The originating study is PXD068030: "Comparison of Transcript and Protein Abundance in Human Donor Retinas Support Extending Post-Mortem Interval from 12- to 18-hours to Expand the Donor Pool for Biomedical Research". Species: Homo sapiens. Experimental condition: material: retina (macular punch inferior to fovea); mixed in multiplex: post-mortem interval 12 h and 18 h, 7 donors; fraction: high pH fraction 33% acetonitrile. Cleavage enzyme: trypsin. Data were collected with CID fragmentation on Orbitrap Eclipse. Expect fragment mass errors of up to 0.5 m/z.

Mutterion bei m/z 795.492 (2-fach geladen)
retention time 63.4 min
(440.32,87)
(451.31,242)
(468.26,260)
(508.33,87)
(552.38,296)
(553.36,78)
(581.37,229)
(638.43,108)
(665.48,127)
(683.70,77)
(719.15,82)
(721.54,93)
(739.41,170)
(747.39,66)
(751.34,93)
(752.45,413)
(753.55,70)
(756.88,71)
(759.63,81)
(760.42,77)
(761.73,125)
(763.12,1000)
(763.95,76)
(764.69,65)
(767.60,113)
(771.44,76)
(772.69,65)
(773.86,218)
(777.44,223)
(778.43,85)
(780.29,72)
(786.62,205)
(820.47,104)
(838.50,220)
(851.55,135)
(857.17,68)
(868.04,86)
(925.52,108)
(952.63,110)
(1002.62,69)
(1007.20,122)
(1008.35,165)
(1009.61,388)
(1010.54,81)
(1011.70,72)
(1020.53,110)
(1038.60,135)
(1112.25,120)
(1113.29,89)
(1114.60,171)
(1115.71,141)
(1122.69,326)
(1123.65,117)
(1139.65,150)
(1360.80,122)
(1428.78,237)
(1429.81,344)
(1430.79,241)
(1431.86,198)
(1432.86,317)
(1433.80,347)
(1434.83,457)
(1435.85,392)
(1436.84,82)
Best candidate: (+304.21)-YLGTVSLTK(+304.21)
Estimated confidence: 99%
Competing matches: none
Mods: a TMTpro tag on the N-terminus and a TMTpro tag on K9
Molecular formula: C61[13C]14H126N12[15N]4O20
Cleavages seen: 8 of 8
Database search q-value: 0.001
Protein: Dehydrogenase/reductase SDR family member 7 (DHRS7, Q9Y394)
Residues: 163-171
Organism: Homo sapiens
Ion assignments: [(440.32, "a1"), (451.31, "y1"), (468.26, "b1"), (552.38, "y2"), (581.37, "b2"), (638.43, "b3"), (665.48, "y3"), (739.41, "b4"), (752.45, "y4"), (753.55, "y4 iso1"), (786.62, "prec-H2O^2+"), (820.47, "b5-H2O"), (838.50, "b5"), (851.55, "y5"), (925.52, "b6"), (952.63, "y6"), (1009.61, "y7"), (1010.54, "y7 iso1"), (1020.53, "b7-H2O"), (1038.60, "b7"), (1122.69, "y8"), (1123.65, "y8 iso1"), (1139.65, "b8")]